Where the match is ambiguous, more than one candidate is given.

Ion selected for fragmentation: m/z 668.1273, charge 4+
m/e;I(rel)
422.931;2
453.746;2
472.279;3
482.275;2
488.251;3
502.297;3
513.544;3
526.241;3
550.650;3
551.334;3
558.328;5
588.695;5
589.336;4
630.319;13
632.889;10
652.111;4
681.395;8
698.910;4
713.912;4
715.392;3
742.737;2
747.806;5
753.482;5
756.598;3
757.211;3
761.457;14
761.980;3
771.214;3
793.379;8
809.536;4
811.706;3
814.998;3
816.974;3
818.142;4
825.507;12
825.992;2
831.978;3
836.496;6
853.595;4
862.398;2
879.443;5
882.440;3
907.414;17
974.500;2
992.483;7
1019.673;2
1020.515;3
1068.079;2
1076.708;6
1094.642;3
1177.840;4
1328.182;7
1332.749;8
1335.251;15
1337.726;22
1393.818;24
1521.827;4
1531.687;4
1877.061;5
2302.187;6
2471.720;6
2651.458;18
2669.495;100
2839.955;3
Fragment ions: {"b6": 630.319, "y11(2+)": 632.889, "y13(2+)": 761.457, "b7": 793.379, "y7-NH3": 809.536, "y14-NH3(2+)": 816.974, "y14(2+)": 825.507, "b8": 907.414, "b9": 1020.515, "y9": 1076.708, "y12": 1393.818, "y16": 1877.061}
Peptide candidates:
#1 GRTLSDYNIQKESTLHLVLRLRG (good, 90%)
Modifications: none
Molecular formula: C116H197N37O35
Monoisotopic mass: 2668.4773 Da
Observed mass: 2668.480 Da

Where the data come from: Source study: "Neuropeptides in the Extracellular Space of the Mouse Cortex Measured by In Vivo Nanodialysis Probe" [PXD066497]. Taxonomy: Mus musculus. Neuropeptides in the extracellular space of mouse primary somatosensory cortex were sampled in vivo with a membrane-free silicon nanodialysis probe and analysed by LC-MS (DDA-PASEF discovery, PRM-PASEF targeted). Somatosensory cortex tissue extracts were analysed by DDA to build a spectral library and to compare peptides with local mRNA expression. No enzymatic digestion preceded the measurement of these peptides. MS instrument: timsTOF Pro.